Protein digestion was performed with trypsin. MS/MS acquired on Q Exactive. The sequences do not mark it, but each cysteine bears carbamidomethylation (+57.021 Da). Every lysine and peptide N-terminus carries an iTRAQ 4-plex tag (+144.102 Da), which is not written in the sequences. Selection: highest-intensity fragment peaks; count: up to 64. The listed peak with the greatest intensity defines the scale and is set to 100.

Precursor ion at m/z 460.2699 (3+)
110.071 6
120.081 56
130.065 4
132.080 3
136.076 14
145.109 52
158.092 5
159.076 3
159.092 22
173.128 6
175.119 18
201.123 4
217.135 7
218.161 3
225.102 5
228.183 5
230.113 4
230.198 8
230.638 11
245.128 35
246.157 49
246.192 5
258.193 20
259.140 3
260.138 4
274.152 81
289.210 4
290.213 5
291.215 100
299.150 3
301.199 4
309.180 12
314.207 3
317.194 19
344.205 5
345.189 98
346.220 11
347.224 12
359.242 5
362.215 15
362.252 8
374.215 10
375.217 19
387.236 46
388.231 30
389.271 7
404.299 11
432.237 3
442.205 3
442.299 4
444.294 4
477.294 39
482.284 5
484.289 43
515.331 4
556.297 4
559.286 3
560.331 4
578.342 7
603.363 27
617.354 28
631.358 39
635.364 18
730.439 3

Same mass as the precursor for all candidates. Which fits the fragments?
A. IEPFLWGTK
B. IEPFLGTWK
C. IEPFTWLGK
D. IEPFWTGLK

Option B. Number of matched b and y ions: 6 for A, 8 for B, 5 for C and 6 for D.

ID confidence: 0.99
Fragment matches:
120.081  imm(F)
145.109  tag ion
159.076  internal GT
159.092  imm(W)
217.135  internal PF-CO
230.198  a1
230.638  y2-NH3^2+
245.128  internal PF
258.193  b1
291.215  y1
309.180  y4-H2O^2+
359.242  a2
387.236  b2
477.294  y2
484.289  b3
560.331  y3-H2O
578.342  y3
603.363  a4
617.354  y4-H2O
631.358  b4
635.364  y4
730.439  y5-H2O